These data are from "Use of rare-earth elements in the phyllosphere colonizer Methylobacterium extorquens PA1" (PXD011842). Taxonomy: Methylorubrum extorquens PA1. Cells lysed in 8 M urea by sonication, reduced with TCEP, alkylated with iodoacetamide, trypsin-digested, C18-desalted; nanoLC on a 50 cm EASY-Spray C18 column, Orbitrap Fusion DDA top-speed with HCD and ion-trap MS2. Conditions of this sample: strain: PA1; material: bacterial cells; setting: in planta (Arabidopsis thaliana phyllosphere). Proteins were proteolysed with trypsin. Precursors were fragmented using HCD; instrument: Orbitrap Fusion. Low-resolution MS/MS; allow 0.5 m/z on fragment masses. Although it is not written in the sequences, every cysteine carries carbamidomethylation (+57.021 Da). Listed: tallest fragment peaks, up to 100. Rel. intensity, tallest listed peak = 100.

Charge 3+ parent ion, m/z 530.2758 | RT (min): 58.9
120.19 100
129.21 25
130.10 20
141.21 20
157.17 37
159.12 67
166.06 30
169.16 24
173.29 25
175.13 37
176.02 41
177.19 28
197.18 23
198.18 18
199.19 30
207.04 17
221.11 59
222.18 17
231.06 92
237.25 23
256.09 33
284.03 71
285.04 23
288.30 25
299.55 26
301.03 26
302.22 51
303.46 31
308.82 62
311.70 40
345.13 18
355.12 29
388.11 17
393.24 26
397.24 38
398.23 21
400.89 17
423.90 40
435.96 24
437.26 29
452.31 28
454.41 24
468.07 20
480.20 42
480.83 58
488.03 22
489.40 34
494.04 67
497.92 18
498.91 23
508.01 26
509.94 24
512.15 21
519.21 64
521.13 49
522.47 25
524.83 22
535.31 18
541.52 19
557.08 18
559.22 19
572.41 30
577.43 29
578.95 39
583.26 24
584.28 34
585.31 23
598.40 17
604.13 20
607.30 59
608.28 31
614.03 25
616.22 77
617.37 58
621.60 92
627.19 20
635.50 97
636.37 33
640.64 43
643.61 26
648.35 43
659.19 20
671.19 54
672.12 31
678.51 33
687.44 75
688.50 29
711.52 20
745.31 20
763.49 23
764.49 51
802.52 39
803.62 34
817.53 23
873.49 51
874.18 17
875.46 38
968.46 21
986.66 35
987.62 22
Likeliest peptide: FTAPWLADAPTDRK
Certainty: very strong
Modified residues: none | Formula: C73H109N19O21 | Monoisotopic mass: 1587.8045 Da | Precursor mass error: +0.6 ppm | Cleavages seen: 8 of 13 | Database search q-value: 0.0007 | From protein: Leucine--tRNA ligase (leuS, A0A2N9AUK5) | Residues: 533-546 | Precursor neutral mass: 1587.806 Da
Assignments:
120.19 → imm. F
159.12 → imm. W
221.11 → a2
437.26 → y8++
494.04 → y9++
519.21 → y4
616.22 → y5
635.50 → y11++
671.19 → y12++
687.44 → y6
688.50 → y6 isotope
802.52 → y7
873.49 → y8
986.66 → y9
987.62 → y9 isotope